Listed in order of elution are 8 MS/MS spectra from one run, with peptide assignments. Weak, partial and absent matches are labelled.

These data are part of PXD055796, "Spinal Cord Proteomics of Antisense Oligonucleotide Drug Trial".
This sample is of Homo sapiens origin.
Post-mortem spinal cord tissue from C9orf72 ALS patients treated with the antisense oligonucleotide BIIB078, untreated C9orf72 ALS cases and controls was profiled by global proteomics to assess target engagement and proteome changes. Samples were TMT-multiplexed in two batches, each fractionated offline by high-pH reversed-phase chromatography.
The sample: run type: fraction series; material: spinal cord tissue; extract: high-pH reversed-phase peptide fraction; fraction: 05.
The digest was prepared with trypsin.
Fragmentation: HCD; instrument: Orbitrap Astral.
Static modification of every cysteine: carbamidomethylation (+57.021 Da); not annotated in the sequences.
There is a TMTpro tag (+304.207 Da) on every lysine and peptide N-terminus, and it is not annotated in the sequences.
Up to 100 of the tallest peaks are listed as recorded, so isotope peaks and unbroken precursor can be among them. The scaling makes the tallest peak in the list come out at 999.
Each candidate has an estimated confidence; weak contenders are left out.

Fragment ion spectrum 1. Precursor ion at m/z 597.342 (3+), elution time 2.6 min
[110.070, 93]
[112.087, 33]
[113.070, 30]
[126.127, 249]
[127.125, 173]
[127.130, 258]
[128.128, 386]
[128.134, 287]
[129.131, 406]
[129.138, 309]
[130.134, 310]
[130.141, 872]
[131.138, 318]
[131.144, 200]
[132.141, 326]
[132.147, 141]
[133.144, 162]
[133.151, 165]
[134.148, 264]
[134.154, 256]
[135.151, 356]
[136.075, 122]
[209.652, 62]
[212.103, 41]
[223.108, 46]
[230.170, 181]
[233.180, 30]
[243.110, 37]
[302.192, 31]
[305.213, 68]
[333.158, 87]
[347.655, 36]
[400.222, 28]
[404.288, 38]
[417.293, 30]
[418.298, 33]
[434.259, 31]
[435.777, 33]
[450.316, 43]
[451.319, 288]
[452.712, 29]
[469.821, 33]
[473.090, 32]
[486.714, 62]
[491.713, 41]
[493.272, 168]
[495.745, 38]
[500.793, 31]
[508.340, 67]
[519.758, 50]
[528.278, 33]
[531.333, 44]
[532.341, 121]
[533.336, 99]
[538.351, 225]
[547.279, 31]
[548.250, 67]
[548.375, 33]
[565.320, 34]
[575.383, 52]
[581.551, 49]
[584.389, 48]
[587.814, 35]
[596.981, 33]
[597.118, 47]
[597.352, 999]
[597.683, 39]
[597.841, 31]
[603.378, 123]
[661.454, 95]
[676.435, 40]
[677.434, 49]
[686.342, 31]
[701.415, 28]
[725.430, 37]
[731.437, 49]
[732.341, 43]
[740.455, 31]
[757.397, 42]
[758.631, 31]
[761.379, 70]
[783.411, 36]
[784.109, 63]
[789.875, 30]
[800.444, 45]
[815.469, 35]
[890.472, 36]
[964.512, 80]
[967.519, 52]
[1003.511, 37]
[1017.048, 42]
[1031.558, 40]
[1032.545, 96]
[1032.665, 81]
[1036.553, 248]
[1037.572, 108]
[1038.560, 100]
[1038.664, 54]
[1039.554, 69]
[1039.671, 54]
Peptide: IGGAQN[Deamidated]RSYSK, 70% or IGGAQNRSYSK isolated at M+1, 15%
A deamidated peptide is hard to tell from a heavier isotope of the unmodified one.
Peak annotations (top candidate): immonium R-NH3 = 112.09, reporter ion = 126.13, reporter ion = 127.13, reporter ion = 127.13, reporter ion = 128.13, reporter ion = 128.13, reporter ion = 129.13, reporter ion = 129.14, reporter ion = 130.13, reporter ion = 130.14, reporter ion = 131.14, reporter ion = 131.14, reporter ion = 132.14, reporter ion = 132.15, reporter ion = 133.14, reporter ion = 133.15, reporter ion = 134.15, reporter ion = 134.15, reporter ion = 135.15, immonium Y = 136.08, whole tag = 305.21, b1 = 418.30, y1 = 451.32, b7-NH3 2+ = 493.27, b3 = 532.34, y2 = 538.35, a4 = 575.38, b4 = 603.38, y3 = 701.42, b5 = 731.44

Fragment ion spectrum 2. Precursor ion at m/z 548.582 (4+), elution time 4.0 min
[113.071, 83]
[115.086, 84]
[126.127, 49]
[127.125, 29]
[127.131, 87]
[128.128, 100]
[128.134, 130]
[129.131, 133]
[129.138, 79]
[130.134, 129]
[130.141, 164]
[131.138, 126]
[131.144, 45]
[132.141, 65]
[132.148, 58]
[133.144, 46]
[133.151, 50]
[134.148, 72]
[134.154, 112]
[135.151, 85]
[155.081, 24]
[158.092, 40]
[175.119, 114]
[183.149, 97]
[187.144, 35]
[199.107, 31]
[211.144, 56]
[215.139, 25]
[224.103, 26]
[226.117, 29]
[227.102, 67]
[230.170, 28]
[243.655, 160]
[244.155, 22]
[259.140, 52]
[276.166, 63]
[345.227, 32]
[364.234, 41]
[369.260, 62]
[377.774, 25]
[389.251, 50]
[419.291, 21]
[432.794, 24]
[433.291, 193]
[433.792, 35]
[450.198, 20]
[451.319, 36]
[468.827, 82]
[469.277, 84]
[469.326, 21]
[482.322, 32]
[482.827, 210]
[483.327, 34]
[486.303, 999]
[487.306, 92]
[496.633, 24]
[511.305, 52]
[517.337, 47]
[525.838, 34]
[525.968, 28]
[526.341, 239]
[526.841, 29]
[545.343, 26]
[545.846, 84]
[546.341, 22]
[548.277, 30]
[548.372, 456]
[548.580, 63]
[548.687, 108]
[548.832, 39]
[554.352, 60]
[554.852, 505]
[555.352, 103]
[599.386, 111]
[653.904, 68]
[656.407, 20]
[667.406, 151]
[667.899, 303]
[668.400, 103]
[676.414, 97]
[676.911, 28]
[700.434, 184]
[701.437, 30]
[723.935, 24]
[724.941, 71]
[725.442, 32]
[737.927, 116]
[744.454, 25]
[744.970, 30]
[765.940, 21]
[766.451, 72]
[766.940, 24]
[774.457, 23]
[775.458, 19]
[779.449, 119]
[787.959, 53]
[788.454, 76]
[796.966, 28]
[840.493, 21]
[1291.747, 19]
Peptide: KQVSGPER[Deamidated]TIPITR, 90%
Peak annotations: reporter ion = 126.13, reporter ion = 127.13, reporter ion = 127.13, reporter ion = 128.13, reporter ion = 128.13, reporter ion = 129.13, reporter ion = 129.14, reporter ion = 130.13, reporter ion = 130.14, reporter ion = 131.14, reporter ion = 131.14, reporter ion = 132.14, reporter ion = 132.15, reporter ion = 133.14, reporter ion = 133.15, reporter ion = 134.15, reporter ion = 134.15, reporter ion = 135.15, internal GP = 155.08, y1-NH3 = 158.09, y1 = 175.12, internal IP-CO = 183.15, internal TI-CO = 187.14, internal PE-CO = 199.11, internal IP = 211.14, internal TI = 215.14, internal PE = 227.10, y4 2+ = 243.66, y4 2+ M+1 = 244.16, y2-NH3 = 259.14, y2 = 276.17, b1 2+ = 369.26, y3 = 389.25, b2 2+ = 433.29, b2 2+ M+1 = 433.79, y4-NH3 = 469.28, b3 2+ = 482.83, b3 2+ M+1 = 483.33, y4 = 486.30, y4 M+1 = 487.31, b4-H2O 2+ = 517.34, b4 2+ = 526.34, b4 2+ M+1 = 526.84, b5-H2O 2+ = 545.85, precursor 4+ = 548.58, precursor 4+ M+1 = 548.83, b5 2+ = 554.85, b5 2+ M+1 = 555.35, y5 = 599.39, b7 2+ = 667.90, b7 2+ M+1 = 668.40, y6 = 700.43, y6 M+1 = 701.44, b8-NH3 2+ = 737.93, b9-H2O 2+ = 787.96, b9-NH3 2+ = 788.45, b9 2+ = 796.97, y7-NH3 = 840.49

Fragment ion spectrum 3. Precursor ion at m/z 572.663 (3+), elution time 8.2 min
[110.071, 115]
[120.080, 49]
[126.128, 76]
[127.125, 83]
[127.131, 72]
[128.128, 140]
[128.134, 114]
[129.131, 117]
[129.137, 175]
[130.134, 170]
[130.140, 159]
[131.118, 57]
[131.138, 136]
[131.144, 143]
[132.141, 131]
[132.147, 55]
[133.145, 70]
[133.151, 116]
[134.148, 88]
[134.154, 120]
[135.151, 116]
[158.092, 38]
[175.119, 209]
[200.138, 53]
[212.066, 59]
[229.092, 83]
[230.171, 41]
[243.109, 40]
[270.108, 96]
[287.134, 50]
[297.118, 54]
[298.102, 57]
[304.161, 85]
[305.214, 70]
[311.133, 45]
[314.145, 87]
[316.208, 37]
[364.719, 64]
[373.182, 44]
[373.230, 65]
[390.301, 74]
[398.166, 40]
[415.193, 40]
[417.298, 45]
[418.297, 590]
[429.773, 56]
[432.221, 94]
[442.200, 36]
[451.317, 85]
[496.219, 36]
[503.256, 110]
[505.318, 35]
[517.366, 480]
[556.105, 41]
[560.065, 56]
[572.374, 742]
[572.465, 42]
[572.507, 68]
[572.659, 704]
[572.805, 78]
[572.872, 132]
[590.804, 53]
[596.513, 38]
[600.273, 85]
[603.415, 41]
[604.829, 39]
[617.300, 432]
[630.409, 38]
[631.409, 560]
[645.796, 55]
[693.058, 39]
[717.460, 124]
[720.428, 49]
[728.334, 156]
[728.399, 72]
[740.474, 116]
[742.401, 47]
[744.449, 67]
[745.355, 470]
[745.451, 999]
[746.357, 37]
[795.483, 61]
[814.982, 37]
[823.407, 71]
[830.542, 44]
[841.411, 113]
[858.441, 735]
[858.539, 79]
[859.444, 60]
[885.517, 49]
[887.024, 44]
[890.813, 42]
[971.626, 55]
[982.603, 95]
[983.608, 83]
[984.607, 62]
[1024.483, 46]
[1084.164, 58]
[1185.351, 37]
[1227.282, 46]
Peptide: LVNNILQNAQER, 99%
Peak annotations: reporter ion = 126.13, reporter ion = 127.13, reporter ion = 127.13, reporter ion = 128.13, reporter ion = 128.13, reporter ion = 129.13, reporter ion = 129.14, reporter ion = 130.13, reporter ion = 130.14, reporter ion = 131.14, reporter ion = 131.14, reporter ion = 132.14, reporter ion = 132.15, reporter ion = 133.15, reporter ion = 133.15, reporter ion = 134.15, reporter ion = 134.15, reporter ion = 135.15, y1-NH3 = 158.09, y1 = 175.12, internal NN = 229.09, internal QN = 243.11, y2-NH3 = 287.13, y2 = 304.16, whole tag = 305.21, internal QNA = 314.15, y6 2+ = 373.18, a1 = 390.30, y3-NH3 = 415.19, b1 = 418.30, y3 = 432.22, y4 = 503.26, b2 = 517.37, precursor 3+ = 572.66, y5-NH3 = 600.27, a3 = 603.42, y5 = 617.30, b3 = 631.41, a4 = 717.46, y6-NH3 = 728.33, y6 = 745.36, b4 = 745.45, y6 M+1 = 746.36, a5 = 830.54, y7-NH3 = 841.41, y7 = 858.44, b5 = 858.54, y7 M+1 = 859.44, b6 = 971.63

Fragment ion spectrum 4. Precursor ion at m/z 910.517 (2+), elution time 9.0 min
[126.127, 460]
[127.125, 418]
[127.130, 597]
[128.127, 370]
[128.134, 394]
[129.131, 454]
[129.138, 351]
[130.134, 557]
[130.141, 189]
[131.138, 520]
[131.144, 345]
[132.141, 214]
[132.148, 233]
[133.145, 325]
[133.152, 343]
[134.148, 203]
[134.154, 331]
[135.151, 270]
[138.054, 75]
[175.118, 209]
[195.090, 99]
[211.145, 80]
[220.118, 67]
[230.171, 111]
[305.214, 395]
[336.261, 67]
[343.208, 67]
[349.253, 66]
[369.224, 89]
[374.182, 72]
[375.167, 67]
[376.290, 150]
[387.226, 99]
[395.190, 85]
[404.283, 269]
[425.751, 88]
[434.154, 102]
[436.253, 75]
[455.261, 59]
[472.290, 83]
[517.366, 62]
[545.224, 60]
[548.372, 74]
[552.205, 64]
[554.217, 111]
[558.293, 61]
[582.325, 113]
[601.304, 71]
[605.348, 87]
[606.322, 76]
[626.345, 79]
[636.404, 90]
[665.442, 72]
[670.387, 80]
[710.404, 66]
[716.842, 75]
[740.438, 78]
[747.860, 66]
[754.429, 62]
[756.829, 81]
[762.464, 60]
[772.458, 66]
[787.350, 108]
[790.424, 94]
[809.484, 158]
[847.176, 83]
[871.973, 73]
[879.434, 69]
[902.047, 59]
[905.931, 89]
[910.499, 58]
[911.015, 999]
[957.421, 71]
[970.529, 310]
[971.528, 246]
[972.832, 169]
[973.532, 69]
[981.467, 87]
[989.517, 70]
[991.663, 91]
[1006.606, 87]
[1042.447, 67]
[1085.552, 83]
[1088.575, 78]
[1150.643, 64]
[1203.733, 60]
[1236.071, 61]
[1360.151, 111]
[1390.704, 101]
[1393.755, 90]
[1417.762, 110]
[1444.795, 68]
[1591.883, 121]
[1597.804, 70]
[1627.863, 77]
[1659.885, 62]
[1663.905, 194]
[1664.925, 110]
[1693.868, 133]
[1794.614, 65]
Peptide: VLFADQATPTSPIR, 99%
Peak annotations: reporter ion = 126.13, reporter ion = 127.13, reporter ion = 127.13, reporter ion = 128.13, reporter ion = 128.13, reporter ion = 129.13, reporter ion = 129.14, reporter ion = 130.13, reporter ion = 130.14, reporter ion = 131.14, reporter ion = 131.14, reporter ion = 132.14, reporter ion = 132.15, reporter ion = 133.15, reporter ion = 133.15, reporter ion = 134.15, reporter ion = 134.15, reporter ion = 135.15, y1 = 175.12, whole tag = 305.21, a1 = 376.29, b1 = 404.28, y4-NH3 = 455.26, y4 = 472.29, b2 = 517.37, y6 = 670.39, y9 = 970.53, y9 M+1 = 971.53, y10 = 1085.55, b8 = 1150.64, b11-H2O = 1417.76

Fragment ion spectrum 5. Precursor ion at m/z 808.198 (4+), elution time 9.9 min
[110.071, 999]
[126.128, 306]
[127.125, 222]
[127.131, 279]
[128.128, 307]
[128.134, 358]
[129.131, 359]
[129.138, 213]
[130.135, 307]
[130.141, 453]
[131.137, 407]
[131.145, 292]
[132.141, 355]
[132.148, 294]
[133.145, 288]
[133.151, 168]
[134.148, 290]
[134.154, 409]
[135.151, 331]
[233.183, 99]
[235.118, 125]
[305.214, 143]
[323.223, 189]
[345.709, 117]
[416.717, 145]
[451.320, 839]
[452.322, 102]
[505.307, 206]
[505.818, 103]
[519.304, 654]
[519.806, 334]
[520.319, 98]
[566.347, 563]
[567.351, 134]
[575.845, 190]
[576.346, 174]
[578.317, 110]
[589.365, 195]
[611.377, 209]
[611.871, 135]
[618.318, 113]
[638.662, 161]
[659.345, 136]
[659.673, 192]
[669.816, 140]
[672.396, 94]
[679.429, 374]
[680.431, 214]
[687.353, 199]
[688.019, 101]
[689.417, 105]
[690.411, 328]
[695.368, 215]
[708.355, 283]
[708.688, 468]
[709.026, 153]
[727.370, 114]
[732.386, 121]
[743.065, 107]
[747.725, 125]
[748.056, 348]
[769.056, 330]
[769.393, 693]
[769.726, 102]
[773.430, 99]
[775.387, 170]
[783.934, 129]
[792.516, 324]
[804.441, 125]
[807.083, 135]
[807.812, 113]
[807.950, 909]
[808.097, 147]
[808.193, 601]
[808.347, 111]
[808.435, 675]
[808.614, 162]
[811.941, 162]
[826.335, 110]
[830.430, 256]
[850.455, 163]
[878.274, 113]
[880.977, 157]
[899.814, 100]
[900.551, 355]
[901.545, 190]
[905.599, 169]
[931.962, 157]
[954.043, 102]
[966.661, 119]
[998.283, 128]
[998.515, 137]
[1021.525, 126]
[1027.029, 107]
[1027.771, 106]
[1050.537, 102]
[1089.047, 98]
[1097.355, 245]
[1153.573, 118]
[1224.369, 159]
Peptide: QGVTPLHLASQEGHTDM[Oxidation]VTLLLDK isolated at M+2, 95%
Peak annotations: immonium H = 110.07, reporter ion = 126.13, reporter ion = 127.13, reporter ion = 127.13, reporter ion = 128.13, reporter ion = 128.13, reporter ion = 129.13, reporter ion = 129.14, reporter ion = 130.14, reporter ion = 130.14, reporter ion = 131.14, reporter ion = 131.15, reporter ion = 132.14, reporter ion = 132.15, reporter ion = 133.15, reporter ion = 133.15, reporter ion = 134.15, reporter ion = 134.15, reporter ion = 135.15, whole tag = 305.21, y1 = 451.32, y1 M+1 = 452.32, b7 2+ = 519.30, b7 2+ M+1 = 519.81, y2 = 566.35, y2 M+1 = 567.35, b8 2+ = 575.85, b8 2+ M+1 = 576.35, b3 = 589.37, b9 2+ = 611.38, b16 3+ = 659.35, b16 3+ M+1 = 659.67, b4-H2O = 672.40, y3 = 679.43, y3 M+1 = 680.43, b4 = 690.41, b17 3+ = 708.36, b17 3+ M+1 = 708.69, b17 3+ M+2 = 709.03, y4 = 792.52, b13 2+ = 811.94, b21 3+ = 850.46, b6 = 900.55, y5 = 905.60, b19-NH3 2+ = 1153.57

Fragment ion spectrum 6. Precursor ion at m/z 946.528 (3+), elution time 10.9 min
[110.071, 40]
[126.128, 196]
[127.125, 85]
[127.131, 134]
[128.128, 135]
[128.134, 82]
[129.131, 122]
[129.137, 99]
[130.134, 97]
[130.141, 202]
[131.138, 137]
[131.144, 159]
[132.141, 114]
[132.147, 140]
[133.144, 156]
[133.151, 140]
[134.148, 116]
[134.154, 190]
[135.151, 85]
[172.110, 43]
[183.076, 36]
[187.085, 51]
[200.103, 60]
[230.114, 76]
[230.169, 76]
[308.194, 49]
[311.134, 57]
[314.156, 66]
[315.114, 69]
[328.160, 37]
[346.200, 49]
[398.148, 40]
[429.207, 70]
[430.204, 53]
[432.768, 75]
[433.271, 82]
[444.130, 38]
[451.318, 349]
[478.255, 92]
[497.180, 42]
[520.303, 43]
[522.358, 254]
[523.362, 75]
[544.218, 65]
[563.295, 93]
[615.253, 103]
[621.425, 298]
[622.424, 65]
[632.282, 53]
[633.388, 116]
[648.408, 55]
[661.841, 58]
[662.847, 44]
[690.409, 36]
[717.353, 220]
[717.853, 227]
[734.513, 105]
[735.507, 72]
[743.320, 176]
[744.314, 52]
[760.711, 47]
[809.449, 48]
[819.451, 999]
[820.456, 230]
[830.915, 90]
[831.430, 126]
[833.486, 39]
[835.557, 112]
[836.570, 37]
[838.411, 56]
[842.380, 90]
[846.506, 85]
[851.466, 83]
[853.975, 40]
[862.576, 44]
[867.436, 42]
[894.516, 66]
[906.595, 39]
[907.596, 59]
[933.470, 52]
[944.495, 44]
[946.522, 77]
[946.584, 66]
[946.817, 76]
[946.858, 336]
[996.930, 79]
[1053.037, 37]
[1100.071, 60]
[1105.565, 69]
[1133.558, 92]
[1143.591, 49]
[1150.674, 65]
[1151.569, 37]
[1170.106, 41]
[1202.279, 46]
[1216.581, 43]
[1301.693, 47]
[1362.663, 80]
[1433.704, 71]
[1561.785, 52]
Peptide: QSLGEPGCTQAQVLSAATIVAK, 99%
Peak annotations: reporter ion = 126.13, reporter ion = 127.13, reporter ion = 127.13, reporter ion = 128.13, reporter ion = 128.13, reporter ion = 129.13, reporter ion = 129.14, reporter ion = 130.13, reporter ion = 130.14, reporter ion = 131.14, reporter ion = 131.14, reporter ion = 132.14, reporter ion = 132.15, reporter ion = 133.14, reporter ion = 133.15, reporter ion = 134.15, reporter ion = 134.15, reporter ion = 135.15, internal SAA = 230.11, internal PGC = 315.11, internal QAQ = 328.16, internal TQAQ = 429.21, b1 = 433.27, y1 = 451.32, b2 = 520.30, y2 = 522.36, y2 M+1 = 523.36, internal PGCTQ = 544.22, internal PGCTQA = 615.25, y3 = 621.43, y3 M+1 = 622.42, b3 = 633.39, b4 = 690.41, y4 = 734.51, b5 = 819.45, b5 M+1 = 820.46, y5 = 835.56, y6 = 906.60, precursor 3+ = 946.52, a8 = 1105.57, b8 = 1133.56, b9-H2O = 1216.58, b10 = 1362.66, b11 = 1433.70

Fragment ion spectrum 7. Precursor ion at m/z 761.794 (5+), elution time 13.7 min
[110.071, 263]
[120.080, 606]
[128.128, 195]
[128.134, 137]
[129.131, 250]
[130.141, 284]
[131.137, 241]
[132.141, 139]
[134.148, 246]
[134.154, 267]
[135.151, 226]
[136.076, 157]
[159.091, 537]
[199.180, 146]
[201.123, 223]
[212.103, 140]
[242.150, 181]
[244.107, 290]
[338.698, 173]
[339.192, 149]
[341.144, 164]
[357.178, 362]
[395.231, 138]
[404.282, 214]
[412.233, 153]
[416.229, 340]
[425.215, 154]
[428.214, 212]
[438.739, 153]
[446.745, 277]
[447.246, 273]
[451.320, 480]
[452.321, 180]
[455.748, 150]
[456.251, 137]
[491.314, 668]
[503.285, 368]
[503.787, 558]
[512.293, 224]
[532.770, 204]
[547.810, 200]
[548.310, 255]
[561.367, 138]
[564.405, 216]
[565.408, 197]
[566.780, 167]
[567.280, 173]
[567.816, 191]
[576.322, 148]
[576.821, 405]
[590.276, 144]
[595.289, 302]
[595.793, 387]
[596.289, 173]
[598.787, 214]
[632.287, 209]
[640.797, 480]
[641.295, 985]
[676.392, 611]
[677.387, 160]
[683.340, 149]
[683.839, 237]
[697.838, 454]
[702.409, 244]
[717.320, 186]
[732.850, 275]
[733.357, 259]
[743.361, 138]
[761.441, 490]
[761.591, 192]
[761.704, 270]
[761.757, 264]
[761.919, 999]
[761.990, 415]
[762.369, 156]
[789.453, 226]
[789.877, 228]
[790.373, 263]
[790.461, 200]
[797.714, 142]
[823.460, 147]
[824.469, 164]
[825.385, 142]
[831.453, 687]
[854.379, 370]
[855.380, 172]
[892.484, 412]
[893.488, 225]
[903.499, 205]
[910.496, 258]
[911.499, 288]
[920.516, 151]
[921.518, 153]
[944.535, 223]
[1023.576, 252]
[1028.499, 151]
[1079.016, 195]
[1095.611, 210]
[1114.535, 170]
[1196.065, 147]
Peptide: VSPNELILGWYATGHDITEHSVLIHEYYSR isolated at M+1, 99%
Peak annotations: immonium H = 110.07, reporter ion = 128.13, reporter ion = 128.13, reporter ion = 129.13, reporter ion = 130.14, reporter ion = 131.14, reporter ion = 132.14, reporter ion = 134.15, reporter ion = 134.15, reporter ion = 135.15, immonium Y = 136.08, immonium W = 159.09, internal PNE = 341.14, internal NEL = 357.18, b1 = 404.28, y3 = 425.22, b2 = 491.31, b4 = 702.41, y5 = 717.32, y19 3+ = 743.36, precursor 5+ = 761.59, y20 3+ = 797.71, b5 = 831.45, y6 = 854.38, y6 M+1 = 855.38, b6 = 944.54, y17 2+ = 1028.50, y18 2+ = 1079.02, y19 2+ = 1114.54, y20 2+ = 1196.07

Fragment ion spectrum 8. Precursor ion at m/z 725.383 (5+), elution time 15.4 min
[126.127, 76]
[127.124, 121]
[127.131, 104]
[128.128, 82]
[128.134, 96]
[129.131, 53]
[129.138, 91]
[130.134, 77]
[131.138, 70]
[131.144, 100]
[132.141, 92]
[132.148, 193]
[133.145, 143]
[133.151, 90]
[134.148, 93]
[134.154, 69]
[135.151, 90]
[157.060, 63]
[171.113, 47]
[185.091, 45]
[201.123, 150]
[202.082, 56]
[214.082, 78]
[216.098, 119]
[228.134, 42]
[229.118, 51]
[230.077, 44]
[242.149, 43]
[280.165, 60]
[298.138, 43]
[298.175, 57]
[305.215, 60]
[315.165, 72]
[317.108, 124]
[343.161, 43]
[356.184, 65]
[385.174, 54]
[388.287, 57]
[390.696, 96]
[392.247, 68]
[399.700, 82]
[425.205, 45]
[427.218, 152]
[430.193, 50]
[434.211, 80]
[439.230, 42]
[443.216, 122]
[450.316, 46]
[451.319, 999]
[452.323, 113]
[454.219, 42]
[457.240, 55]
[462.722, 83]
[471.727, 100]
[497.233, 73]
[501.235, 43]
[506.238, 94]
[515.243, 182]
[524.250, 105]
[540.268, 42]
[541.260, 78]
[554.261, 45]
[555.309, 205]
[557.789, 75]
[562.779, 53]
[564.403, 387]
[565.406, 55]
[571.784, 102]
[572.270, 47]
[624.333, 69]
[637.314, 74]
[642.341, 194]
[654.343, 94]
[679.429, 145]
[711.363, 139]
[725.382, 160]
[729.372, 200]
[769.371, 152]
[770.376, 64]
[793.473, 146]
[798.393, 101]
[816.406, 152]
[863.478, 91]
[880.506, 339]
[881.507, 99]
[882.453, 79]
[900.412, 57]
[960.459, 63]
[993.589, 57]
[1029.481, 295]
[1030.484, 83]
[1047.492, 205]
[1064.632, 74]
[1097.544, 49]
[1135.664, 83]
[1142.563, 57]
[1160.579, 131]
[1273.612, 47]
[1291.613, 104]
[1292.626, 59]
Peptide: SYSSSSGSLMPSLENLDLSQVAAISNDLK isolated at M+1, 98%
Peak annotations: reporter ion = 126.13, reporter ion = 127.12, reporter ion = 127.13, reporter ion = 128.13, reporter ion = 128.13, reporter ion = 129.13, reporter ion = 129.14, reporter ion = 130.13, reporter ion = 131.14, reporter ion = 131.14, reporter ion = 132.14, reporter ion = 132.15, reporter ion = 133.15, reporter ion = 133.15, reporter ion = 134.15, reporter ion = 134.15, reporter ion = 135.15, internal VA = 171.11, internal PS = 185.09, internal SL = 201.12, internal SN = 202.08, internal SQ = 216.10, internal NL = 228.13, internal LD = 229.12, internal ND = 230.08, internal VAA = 242.15, internal PSL-H2O = 280.17, internal PSL = 298.18, whole tag = 305.22, internal SQV = 315.17, internal SND = 317.11, internal NLD = 343.16, b1 = 392.25, internal PSLE = 427.22, internal ISND = 430.19, y1 = 451.32, y1 M+1 = 452.32, internal PSLEN = 541.26, b2 = 555.31, y2 = 564.40, y2 M+1 = 565.41, b3-H2O = 624.33, b3 = 642.34, internal PSLENL = 654.34, y3 = 679.43, b4-H2O = 711.36, b4 = 729.37, y4 = 793.47, b5-H2O = 798.39, b5 = 816.41, y5-NH3 = 863.48, y5 = 880.51, y5 M+1 = 881.51, b7 = 960.46, y6 = 993.59, b8-H2O = 1029.48, b8-H2O M+1 = 1030.48, b8 = 1047.49, y7 = 1064.63, y8 = 1135.66, b9-H2O = 1142.56, b9 = 1160.58, b10-H2O = 1273.61, b10 = 1291.61, b10 M+1 = 1292.63